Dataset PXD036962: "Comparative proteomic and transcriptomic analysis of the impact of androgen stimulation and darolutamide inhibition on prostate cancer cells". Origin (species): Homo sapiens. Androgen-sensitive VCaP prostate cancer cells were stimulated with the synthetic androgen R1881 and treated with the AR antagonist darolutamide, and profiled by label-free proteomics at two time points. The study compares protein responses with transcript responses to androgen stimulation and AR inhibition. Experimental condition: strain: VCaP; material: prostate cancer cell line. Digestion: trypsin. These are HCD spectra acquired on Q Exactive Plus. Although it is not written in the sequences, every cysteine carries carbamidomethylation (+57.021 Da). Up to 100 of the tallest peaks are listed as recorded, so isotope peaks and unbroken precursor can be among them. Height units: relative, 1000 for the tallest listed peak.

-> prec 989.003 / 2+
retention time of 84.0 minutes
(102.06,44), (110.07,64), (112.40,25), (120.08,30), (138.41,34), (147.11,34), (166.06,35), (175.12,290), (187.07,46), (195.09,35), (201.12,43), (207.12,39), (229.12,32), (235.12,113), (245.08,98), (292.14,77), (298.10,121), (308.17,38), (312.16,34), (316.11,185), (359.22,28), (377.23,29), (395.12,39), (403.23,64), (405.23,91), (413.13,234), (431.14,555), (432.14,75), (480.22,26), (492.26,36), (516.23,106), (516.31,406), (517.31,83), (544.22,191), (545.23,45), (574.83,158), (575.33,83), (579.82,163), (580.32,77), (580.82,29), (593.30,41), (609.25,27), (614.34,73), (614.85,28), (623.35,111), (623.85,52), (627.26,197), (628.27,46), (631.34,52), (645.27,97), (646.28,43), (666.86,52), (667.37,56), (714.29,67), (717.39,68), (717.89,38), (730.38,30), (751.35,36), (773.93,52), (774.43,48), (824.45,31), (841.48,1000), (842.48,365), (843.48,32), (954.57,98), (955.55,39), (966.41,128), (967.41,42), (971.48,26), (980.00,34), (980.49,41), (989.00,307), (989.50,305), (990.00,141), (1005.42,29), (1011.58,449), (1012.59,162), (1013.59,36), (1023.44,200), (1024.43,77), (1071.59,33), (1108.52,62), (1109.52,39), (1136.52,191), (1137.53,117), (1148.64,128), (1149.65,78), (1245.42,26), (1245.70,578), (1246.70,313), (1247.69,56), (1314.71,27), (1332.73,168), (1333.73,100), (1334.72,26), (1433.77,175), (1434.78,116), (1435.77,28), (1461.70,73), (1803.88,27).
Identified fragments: 175.12 -> y1+ +R, 403.23 -> y3+ +LD, 516.31 -> y4+ +L, 631.34 -> y5+ +D, 841.48 -> y7+ +PL, 954.57 -> y8+ +I, 1011.58 -> y9+ +G, 1148.64 -> y10+ +H, 574.83 -> y10++, 1245.70 -> y11+ +P, 623.35 -> y11++, 1332.73 -> y12+ +S, 666.86 -> y12++, 1433.77 -> y13+ +T, 717.39 -> y13++, 773.93 -> y14++ +I, 187.07 -> b2+ +(fo)-GT, 316.11 -> b3+ +E, 431.14 -> b4+ +D, 544.22 -> b5+ +I, 645.27 -> b6+ +T, 966.41 -> b9+ +SPH, 1023.44 -> b10+ +G, 1136.52 -> b11+ +I, 1461.70 -> b14+ +PLD, 824.45 -> y7-NH3+, 614.34 -> y11-H2O++, 1314.71 -> y12-H2O+, 298.10 -> b3-H2O+, 413.13 -> b4-H2O+, 627.26 -> b6-H2O+, 714.29 -> b7-H2O+, 1005.42 -> b10-H2O+, 516.23 -> a5+, 980.00 -> p-H2O++, 980.49 -> p-NH3++, 989.00 -> p++, 195.09 -> internal HG, 201.12 -> internal DI-CO, 207.12 -> internal PH-CO, 229.12 -> internal DI, 235.12 -> internal PH, 245.08 -> internal ED, 292.14 -> internal PHG, 308.17 -> internal HGI, 405.23 -> internal PHGI, 667.37 -> internal PLDLLD, 102.06 -> E immonium, 110.07 -> H immonium, 432.14 -> b4+ isotope, 517.31 -> y4+ isotope, 545.23 -> b5+ isotope, 575.33 -> y10++ isotope, 614.85 -> y11-H2O++ isotope, 623.85 -> y11++ isotope, 628.27 -> b6-H2O+ isotope, 646.28 -> b6+ isotope, 717.89 -> y13++ isotope, 774.43 -> y14++ isotope, 842.48 -> y7+ isotope, 843.48 -> y7+ 2nd isotope, 967.41 -> b9+ isotope, 989.50 -> p++ isotope, 990.00 -> p++ 2nd isotope, 1012.59 -> y9+ isotope, 1013.59 -> y9+ 2nd isotope, 1137.53 -> b11+ isotope, 1149.65 -> y10+ isotope, 1246.70 -> y11+ isotope, 1247.69 -> y11+ 2nd isotope, 1333.73 -> y12+ isotope, 1334.72 -> y12+ 2nd isotope, 1434.78 -> y13+ isotope
Peptide call: (fo)-GTEDITSPHGIPLDLLDR
Posterior probability: 80%
Lower-ranked matches: GT(fo)EDITSPHGIPLDLLDR 5%
Positional isomers that this scan does not fully resolve.
Source protein: RuvB-like 1 (RUVBL1, Q9Y265)
Location: 340-357
Taxon: Homo sapiens